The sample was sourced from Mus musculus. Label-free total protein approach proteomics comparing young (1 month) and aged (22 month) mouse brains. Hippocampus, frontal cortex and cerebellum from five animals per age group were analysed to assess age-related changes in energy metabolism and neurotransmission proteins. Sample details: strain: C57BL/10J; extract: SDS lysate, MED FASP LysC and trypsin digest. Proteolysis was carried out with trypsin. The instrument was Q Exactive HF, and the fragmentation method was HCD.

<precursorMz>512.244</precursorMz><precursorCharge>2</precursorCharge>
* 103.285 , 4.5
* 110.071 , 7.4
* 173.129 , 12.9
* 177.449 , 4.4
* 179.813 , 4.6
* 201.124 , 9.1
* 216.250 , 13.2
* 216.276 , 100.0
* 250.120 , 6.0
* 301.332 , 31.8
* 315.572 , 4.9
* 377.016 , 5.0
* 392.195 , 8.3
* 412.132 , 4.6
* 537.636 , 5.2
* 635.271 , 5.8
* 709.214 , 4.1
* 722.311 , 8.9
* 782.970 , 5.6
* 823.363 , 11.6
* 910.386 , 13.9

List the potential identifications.
LSTSQDAACK
Match confidence: 99%
Could also be: -

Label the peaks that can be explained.
910.386: y_9, 173.129: a_2, 823.363: y_8, 201.124: b_2, 722.311: y_7, 392.195: y_4, 250.120: y_2, 635.271: y_6

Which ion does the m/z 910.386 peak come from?
m/z 910.386: y_9, the last 9 residues (STSQDAACK), charge 1+.

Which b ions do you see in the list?
b2.

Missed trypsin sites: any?
No, none.